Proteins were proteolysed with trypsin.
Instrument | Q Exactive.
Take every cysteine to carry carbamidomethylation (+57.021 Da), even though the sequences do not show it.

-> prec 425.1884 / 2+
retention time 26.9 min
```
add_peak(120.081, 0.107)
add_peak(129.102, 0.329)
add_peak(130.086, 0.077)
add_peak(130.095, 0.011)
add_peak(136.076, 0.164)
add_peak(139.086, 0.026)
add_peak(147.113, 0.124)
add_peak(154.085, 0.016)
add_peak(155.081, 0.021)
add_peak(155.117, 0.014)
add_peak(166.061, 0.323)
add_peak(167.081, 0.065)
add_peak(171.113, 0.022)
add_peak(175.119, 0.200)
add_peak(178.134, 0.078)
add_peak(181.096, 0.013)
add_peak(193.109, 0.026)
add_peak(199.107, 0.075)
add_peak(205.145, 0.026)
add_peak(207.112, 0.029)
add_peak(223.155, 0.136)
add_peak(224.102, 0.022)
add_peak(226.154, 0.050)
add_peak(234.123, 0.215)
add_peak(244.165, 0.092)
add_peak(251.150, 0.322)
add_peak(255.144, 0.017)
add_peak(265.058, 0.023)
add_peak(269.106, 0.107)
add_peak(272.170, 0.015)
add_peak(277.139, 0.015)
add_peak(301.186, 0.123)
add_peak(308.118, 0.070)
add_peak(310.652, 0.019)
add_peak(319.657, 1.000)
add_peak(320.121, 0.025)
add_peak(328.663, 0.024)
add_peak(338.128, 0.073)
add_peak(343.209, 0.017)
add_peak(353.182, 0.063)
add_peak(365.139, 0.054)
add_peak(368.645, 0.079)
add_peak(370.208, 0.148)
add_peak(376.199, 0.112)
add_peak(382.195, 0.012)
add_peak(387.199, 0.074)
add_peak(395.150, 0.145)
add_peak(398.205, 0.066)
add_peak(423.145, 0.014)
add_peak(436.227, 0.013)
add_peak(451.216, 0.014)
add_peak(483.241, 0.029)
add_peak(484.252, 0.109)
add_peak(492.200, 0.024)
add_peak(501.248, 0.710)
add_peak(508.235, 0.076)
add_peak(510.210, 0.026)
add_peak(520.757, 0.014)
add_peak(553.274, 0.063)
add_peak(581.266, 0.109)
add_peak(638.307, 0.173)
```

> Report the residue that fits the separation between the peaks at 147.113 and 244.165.
The distance between the peaks is 97.052, which fits the residue mass of proline (P), 97.053.

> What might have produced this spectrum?
IHMS[Phospho]GPK, probability 99%

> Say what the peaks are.
129.102,y1-H2O
130.086,y1-NH3
147.113,y1
155.081,int(GP)
223.155,a2
226.154,y2-H2O
244.165,y2
251.150,b2
269.106,int(HM)
301.186,y3
319.657,y6-H3PO4 2+
368.645,y6 2+
370.208,y4-H3PO4
376.199,parent-H3PO4 2+
382.195,b3
451.216,b4-H3PO4
501.248,y5-H3PO4
508.235,b5-H3PO4
638.307,y6-H3PO4

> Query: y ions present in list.
y1, y2, y3 and y6.